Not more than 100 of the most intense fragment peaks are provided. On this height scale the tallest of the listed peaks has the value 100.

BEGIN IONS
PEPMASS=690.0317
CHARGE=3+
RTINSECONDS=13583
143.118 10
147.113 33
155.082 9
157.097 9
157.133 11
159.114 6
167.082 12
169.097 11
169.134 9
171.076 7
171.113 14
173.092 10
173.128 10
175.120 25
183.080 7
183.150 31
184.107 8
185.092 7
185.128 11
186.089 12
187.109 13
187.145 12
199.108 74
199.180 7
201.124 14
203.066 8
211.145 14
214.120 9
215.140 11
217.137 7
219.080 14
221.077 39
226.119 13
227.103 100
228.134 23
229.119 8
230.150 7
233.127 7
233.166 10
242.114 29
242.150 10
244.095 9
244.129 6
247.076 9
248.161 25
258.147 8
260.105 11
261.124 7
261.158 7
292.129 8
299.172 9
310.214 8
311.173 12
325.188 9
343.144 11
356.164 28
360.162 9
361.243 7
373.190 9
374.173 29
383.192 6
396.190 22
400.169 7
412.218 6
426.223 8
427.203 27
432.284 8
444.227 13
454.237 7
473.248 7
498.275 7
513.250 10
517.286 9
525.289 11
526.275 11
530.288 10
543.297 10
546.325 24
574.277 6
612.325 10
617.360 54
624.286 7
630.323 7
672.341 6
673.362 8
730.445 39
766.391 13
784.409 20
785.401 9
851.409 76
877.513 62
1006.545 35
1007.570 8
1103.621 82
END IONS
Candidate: QMLAVSATYPEFLANALTK (99%)
Chemical formula: C94H150N22O28S
Calculated monoisotopic mass: 2067.0711 Da
Cleavages seen: 15 of 18
Organism: Homo sapiens
Stretches of unproven order: Q1-M2, A7-Y9
Peaks accounted for: 147.113 y1, 248.161 y2, 361.243 y3, 432.284 y4, 546.325 y5, 617.360 y6, 730.445 y7, 877.513 y8, 1006.545 y9, 1103.621 y10, 260.105 b2, 373.190 b3, 444.227 b4, 543.297 b5, 630.323 b6, 230.150 y2-H2O, 356.164 b3-NH3, 426.223 b4-H2O, 427.203 b4-NH3, 525.289 b5-H2O, 526.275 b5-NH3, 612.325 b6-H2O, 784.409 b8-H2O, 785.401 b8-NH3, 258.147 internal-AVS, 299.172 internal-LAN, 374.173 internal-PEF

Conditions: This sample is of Homo sapiens origin. Sample details: material: cell line; strain: HEYA8. The enzyme used for digestion was trypsin. Ions fragmented via HCD.